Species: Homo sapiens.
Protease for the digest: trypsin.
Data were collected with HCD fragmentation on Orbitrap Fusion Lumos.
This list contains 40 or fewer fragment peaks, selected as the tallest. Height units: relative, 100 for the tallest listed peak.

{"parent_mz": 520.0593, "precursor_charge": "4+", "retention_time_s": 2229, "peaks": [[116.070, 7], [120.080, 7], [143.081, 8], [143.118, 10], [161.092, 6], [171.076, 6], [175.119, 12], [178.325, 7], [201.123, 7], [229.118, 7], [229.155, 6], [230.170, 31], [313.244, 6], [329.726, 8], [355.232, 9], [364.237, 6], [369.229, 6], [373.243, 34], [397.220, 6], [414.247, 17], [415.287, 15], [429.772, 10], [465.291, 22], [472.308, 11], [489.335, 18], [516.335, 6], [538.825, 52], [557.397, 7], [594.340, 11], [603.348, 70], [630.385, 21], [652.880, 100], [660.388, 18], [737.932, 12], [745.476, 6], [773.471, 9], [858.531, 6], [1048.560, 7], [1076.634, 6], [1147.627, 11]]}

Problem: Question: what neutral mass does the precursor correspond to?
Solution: 2076.208 Da [(m/z − 1.00728) × 4].

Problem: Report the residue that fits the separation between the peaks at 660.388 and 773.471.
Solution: Gap of 113.083 observed, consistent with residue mass 113.084 for leucine or isoleucine (L/I).

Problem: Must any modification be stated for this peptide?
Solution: Yes. Modification entry: a TMT 6/10/11-plex tag on K4 and a TMT 6/10/11-plex tag on K12.

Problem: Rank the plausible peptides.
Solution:
#1 STGK(tmt)GIVEFASK(tmt)PAAR: near certain

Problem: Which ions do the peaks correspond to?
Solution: y10(2+) 652.880, y9(2+) 603.348, y8(2+) 538.825, cleaved tag 230.170, y7(2+) 465.291, y14(3+) 630.385, b5 660.388, y4 414.247, GK(tmt) internal 415.287, y12(2+) 737.932, y1 175.119, y9-H2O(2+) 594.340, GK(tmt)G internal 472.308, y6(2+) 429.772, b6 773.471, AA internal 143.081, VE internal 229.118, VE-CO internal 201.123, immonium F 120.080, a6 745.476, y4-NH3 397.220, a2 161.092, TGK(tmt) internal 516.335, y6 858.531, y8 1076.634, b2-H2O 171.076

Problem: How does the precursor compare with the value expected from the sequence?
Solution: Compared with the calculated m/z (520.0597), the error amounts to -0.8 ppm.

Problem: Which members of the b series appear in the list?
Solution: b5 and b6.